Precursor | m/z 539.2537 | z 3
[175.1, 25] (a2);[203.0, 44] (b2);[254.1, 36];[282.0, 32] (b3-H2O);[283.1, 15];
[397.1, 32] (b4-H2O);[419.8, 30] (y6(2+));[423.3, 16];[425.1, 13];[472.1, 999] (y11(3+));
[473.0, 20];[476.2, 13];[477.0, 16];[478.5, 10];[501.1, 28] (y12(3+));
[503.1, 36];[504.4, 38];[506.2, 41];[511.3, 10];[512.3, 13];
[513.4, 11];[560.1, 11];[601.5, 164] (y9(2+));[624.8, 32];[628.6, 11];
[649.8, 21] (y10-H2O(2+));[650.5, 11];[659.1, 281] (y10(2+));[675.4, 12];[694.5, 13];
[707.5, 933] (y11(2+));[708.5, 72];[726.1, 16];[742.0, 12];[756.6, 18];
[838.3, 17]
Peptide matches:
- DSPDYSIYMKHLF | almost certain, 99%
Modifications: none
Formula: C75H106N16O22S
Theoretical neutral mass: 1614.7388 Da
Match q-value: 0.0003
From protein: Protein arginine N-methyltransferase skb1 (skb1, P78963)
Location: 248-260
Taxon: Schizosaccharomyces pombe
Precursor neutral mass: 1614.739 Da
Order taken from the database: Y5-I7, Y8-F13

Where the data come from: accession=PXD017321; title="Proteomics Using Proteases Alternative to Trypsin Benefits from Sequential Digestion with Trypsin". The sample derives from Schizosaccharomyces pombe OY26. Instrument: LTQ Orbitrap Elite; fragmentation: CID. MS2 resolution: low (0.5 m/z tolerance).